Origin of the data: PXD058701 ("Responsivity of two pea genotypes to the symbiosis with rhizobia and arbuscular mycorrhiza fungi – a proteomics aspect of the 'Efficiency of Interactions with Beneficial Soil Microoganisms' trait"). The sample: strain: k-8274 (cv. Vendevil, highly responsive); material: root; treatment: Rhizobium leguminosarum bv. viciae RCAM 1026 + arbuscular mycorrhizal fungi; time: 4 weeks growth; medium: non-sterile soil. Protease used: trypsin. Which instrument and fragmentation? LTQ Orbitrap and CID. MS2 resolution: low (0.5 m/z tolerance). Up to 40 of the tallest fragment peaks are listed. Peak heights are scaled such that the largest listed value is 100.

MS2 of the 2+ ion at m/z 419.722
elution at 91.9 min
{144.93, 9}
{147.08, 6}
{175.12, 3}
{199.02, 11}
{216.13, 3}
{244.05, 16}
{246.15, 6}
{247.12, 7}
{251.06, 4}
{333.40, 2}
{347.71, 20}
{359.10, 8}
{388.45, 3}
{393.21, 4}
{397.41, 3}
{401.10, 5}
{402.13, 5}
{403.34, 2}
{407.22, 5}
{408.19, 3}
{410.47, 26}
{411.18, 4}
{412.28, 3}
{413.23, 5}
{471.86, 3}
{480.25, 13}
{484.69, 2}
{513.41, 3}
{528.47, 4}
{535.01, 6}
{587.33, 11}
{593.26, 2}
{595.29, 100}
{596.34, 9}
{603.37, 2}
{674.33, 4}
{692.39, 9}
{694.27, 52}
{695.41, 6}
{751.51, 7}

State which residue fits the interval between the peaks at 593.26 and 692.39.
Peak-to-peak difference 99.13; matches valine (V), residue mass 99.07.

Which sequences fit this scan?
SGVDSFVK
Match probability: 0.90

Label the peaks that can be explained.
144.93 [b2]; 147.08 [y1]; 216.13 [a3]; 244.05 [b3]; 246.15 [y2]; 347.71 [y6^2]; 359.10 [b4]; 393.21 [y3]; 410.47 [parent-18^2]; 480.25 [y4]; 593.26 [b6]; 595.29 [y5]; 596.34 [y5 M+1]; 674.33 [b7-18]; 692.39 [b7]; 694.27 [y6]; 695.41 [y6 M+1]; 751.51 [y7]

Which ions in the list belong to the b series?
b2, b3, b4, b6 and b7.

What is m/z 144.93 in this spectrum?
mz=144.93; ion=b2; description=the first 2 residues (SG), charge 1+

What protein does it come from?
Dienelactone hydrolase domain-containing protein (KIW84_041098, A0A9D4X7S9, Pisum sativum), residues 192 to 199.

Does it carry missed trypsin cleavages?
No, none.